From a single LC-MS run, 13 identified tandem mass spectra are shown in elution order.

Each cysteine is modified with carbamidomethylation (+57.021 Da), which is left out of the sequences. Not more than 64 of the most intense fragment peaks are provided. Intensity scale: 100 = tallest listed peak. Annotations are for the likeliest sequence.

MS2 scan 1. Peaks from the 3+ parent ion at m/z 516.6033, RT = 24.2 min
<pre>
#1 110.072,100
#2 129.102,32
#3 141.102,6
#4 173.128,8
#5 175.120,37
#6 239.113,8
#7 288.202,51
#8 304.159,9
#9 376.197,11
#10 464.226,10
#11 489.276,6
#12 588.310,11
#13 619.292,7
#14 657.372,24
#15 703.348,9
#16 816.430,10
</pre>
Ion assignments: 175.120: y(1) +R; 288.202: y(2) +L; 588.310: y(6); 703.348: y(7) +D; 816.430: y(8) +L; 239.113: b(2) +HT; 619.292: b(6); 464.226: b(5)-H2O; 110.072: imm. H
Assignment: HTAATHLLDGGADLR
Assignment confidence: 99%

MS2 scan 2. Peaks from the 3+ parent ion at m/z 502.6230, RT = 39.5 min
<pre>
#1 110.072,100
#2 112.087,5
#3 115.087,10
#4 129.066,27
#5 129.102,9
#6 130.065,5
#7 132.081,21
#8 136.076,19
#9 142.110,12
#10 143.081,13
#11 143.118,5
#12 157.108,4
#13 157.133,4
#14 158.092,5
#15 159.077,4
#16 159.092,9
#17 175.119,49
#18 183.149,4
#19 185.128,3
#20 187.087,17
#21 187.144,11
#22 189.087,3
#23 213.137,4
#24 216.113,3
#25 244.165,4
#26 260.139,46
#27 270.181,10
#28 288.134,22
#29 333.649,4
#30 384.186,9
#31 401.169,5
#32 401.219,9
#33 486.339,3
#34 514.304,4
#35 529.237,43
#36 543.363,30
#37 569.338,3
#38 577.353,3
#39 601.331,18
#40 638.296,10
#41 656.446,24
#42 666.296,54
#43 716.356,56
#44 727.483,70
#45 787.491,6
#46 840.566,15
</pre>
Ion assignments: 175.119: y(1) +R; 486.339: y(4) +VLV; 543.363: y(5) +G; 656.446: y(6) +L; 727.483: y(7) +A; 840.566: y(8) +I; 529.237: b(4); 666.296: b(5) +H; 333.649: b(5) 2+; 157.108: y(1)-H2O; 158.092: y(1)-NH3; 157.133: internal-IA-CO; 185.128: internal-IA; 270.181: internal-LGV; 110.072: imm. H; 112.087: imm. R-NH3
Assignment: RDEQHIALGVLVR
Assignment confidence: 99%

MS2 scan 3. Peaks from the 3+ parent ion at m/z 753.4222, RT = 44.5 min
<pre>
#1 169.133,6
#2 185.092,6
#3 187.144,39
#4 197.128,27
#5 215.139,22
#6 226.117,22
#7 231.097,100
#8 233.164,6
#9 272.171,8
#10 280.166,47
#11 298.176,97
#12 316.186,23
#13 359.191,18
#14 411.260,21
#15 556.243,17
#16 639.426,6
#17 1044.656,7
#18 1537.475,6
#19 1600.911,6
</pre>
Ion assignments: 231.097: y(2) +PD; 359.191: y(3) +K; 215.139: b(2) +IT; 316.186: b(3) +T; 197.128: b(2)-H2O; 298.176: b(3)-H2O; 411.260: b(4)-H2O; 187.144: a(2); 226.117: internal-PQ
Assignment: ITTLPQGASDHRPILVTVKPD
Assignment confidence: 90%

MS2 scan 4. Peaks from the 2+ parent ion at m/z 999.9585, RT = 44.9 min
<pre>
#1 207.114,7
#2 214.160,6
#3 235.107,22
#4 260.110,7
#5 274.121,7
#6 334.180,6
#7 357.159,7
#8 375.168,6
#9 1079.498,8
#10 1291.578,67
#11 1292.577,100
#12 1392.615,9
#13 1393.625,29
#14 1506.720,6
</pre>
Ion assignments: 1079.498: y(10); 1291.578: y(12) +PD; 1392.615: y(13) +T; 235.107: b(2) +AY; 334.180: b(3) +V; 207.114: a(2); 274.121: internal-CL; 357.159: internal-CLT-H2O; 375.168: internal-CLT; 1292.577: y(12) isotope
Assignment: AYVCLTPDSTNTETEAAR
Assignment confidence: 90%

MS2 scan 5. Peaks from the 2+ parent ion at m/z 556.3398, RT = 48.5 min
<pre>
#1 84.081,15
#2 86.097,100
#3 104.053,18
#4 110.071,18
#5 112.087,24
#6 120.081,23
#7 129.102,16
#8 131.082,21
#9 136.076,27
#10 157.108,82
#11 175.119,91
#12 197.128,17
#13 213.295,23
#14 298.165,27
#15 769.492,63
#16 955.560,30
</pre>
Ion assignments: 175.119: y(1) +R; 769.492: y(7); 955.560: y(8) +W; 157.108: y(1)-H2O; 197.128: internal-PV; 86.097: imm. L/I; 112.087: imm. R-NH3
Assignment: RWPVVVLSR
Assignment confidence: 90%

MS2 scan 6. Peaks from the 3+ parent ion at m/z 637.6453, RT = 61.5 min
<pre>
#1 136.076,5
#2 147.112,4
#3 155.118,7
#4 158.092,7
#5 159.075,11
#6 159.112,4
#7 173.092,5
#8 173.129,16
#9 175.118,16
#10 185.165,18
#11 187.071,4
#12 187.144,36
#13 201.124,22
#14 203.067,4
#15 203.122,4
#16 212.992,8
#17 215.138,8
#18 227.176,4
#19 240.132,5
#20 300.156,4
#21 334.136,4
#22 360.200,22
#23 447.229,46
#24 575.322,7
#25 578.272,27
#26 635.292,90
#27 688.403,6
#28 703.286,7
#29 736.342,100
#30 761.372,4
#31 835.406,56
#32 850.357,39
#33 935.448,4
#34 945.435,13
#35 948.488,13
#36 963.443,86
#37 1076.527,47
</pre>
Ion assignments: 175.118: y(1) +R; 360.200: y(4) +GAG; 447.229: y(5) +S; 578.272: y(6) +M; 635.292: y(7) +G; 736.342: y(8) +T; 835.406: y(9) +V; 948.488: y(10) +I; 203.067: b(2) +SD; 703.286: b(7); 850.357: b(8) +F; 963.443: b(9) +L; 1076.527: b(10) +I; 158.092: y(1)-NH3; 945.435: b(9)-H2O; 935.448: a(9); 159.075: internal-TG; 173.129: internal-VT-CO; 187.071: internal-GE; 201.124: internal-VT; 227.176: internal-LI
Assignment: SDGEKGEFLIVTGMSGAGR
Assignment confidence: 99%

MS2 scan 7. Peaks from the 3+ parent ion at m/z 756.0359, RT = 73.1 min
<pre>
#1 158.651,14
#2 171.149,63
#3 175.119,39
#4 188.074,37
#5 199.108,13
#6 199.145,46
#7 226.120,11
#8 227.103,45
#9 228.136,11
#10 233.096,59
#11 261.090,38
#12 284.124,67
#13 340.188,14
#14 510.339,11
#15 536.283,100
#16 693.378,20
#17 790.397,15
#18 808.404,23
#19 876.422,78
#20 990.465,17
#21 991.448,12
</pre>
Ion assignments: 175.119: y(1) +R; 536.283: y(4) +PYT; 876.422: y(7) +PQD; 991.448: y(8) +D; 199.145: b(2) +VV; 171.149: a(2); 226.120: internal-PQ
Assignment: VVEYGTADDVILDPQDPYTR
Assignment confidence: 90%

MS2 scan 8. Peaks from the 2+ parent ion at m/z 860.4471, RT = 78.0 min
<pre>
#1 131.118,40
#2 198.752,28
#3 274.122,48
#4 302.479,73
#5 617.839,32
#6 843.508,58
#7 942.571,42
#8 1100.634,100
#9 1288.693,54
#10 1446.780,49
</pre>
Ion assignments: 843.508: y(8); 942.571: y(9) +V; 1100.634: y(11) +SA; 1288.693: y(13) +GM; 1446.780: y(15) +AS; 274.122: b(2) +LC
Assignment: LCASGMSAVTIAAQAIR
Assignment confidence: 90%

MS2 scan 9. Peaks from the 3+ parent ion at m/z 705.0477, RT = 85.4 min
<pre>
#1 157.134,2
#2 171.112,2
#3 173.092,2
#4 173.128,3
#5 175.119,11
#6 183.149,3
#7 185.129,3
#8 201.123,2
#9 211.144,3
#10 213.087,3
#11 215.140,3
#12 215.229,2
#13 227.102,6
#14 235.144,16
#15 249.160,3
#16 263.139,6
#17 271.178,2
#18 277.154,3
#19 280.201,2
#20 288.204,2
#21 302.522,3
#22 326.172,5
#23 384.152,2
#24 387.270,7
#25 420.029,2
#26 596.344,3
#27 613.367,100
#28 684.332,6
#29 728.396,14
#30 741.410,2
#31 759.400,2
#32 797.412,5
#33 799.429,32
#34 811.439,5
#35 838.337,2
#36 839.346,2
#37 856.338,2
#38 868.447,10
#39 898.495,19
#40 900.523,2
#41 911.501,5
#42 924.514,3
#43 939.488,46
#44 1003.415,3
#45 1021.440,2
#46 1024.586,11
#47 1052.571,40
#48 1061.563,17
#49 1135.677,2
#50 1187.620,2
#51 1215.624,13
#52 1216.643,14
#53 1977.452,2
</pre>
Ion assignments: 175.119: y(1) +R; 288.204: y(2) +L; 387.270: y(3) +V; 613.367: y(5) +PE; 728.396: y(6) +D; 799.429: y(7) +A; 898.495: y(8) +V; 1061.563: y(9) +Y; 201.123: b(2) +SI; 684.332: b(6); 797.412: b(7) +L; 868.447: b(8) +A; 939.488: b(9) +A; 1052.571: b(10) +L; 1215.624: b(11) +Y; 271.178: y(2)-NH3; 596.344: y(5)-NH3; 173.128: a(2); 157.134: internal-LA-CO; 171.112: internal-VA; 185.129: internal-LA; 213.087: internal-PD; 227.102: internal-PE; 235.144: internal-YV-CO; 249.160: internal-LY-CO; 263.139: internal-YV; 277.154: internal-LY; 326.172: internal-PDL
Assignment: SIDRPDLAALYVADPEVLR
Assignment confidence: 99%

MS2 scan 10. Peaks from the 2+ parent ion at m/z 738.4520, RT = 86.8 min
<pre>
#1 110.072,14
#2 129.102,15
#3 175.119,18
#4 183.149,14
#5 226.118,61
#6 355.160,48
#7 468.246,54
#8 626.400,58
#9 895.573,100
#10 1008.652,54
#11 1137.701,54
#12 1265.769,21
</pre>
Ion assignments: 175.119: y(1) +R; 626.400: y(6); 895.573: y(9) +GVI; 1008.652: y(10) +L; 1137.701: y(11) +E; 1265.769: y(12) +Q; 468.246: b(4); 183.149: a(2); 226.118: internal-PQ; 355.160: internal-PQE
Assignment: LPQELGVIPAAVLR
Assignment confidence: 90%

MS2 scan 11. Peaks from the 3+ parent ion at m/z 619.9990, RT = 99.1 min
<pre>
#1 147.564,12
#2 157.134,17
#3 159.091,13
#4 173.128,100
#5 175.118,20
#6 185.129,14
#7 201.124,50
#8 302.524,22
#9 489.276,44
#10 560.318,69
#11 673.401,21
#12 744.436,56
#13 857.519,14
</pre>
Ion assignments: 175.118: y(1) +R; 489.276: y(5); 560.318: y(6) +A; 673.401: y(7) +L; 744.436: y(8) +A; 857.519: y(9) +I; 201.124: b(2) +SL; 173.128: a(2); 157.134: internal-LA-CO; 185.129: internal-LA; 159.091: imm. W
Assignment: SLAGAEWNTAIALASAGVR
Assignment confidence: 90%

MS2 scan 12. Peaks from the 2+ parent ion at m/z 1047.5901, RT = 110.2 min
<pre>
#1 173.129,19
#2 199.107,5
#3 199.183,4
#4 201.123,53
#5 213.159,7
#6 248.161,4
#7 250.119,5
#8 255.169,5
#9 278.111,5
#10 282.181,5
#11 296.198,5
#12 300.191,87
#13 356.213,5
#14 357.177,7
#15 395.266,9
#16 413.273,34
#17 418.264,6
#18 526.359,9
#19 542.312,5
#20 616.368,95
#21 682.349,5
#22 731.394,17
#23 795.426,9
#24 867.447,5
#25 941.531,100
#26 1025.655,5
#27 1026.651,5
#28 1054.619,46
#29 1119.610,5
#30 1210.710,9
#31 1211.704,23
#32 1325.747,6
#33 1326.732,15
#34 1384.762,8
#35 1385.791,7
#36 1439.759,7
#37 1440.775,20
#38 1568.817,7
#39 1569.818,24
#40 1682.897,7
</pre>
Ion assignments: 418.264: y(4); 616.368: y(6) +PT; 731.394: y(7) +D; 941.531: y(9) +PL; 1054.619: y(10) +L; 1210.710: y(12) +GV; 1325.747: y(13) +D; 1439.759: y(14) +N; 1568.817: y(15) +E; 201.123: b(2) +SL; 300.191: b(3) +V; 413.273: b(4) +L; 526.359: b(5) +L; 282.181: b(3)-H2O; 395.266: b(4)-H2O; 867.447: b(8)-NH3; 173.129: a(2); 199.107: internal-PT; 213.159: internal-LV; 357.177: internal-LEN
Assignment: SLVLLENDGVLPLDPTSALK
Assignment confidence: 99%

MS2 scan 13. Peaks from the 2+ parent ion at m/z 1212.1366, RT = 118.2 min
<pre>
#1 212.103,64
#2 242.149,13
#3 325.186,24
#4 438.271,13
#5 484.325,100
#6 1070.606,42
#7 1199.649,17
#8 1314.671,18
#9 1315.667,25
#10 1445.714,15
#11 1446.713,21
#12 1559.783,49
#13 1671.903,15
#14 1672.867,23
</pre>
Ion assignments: 484.325: y(4); 1070.606: y(10); 1199.649: y(11) +E; 1314.671: y(12) +D; 1445.714: y(13) +M; 1671.903: y(15) +LL; 242.149: b(3) +GLA; 212.103: internal-PN; 325.186: internal-PNI; 438.271: internal-PNIL; 1315.667: y(12) isotope; 1446.713: y(13) isotope
Assignment: GLAADPNILLMDEPFGAVDPIVR
Assignment confidence: 90%

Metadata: Species of origin: Microbacterium sp. Sample conditions: strain: HG3. The sample was digested using trypsin. MS used: Q Exactive HF.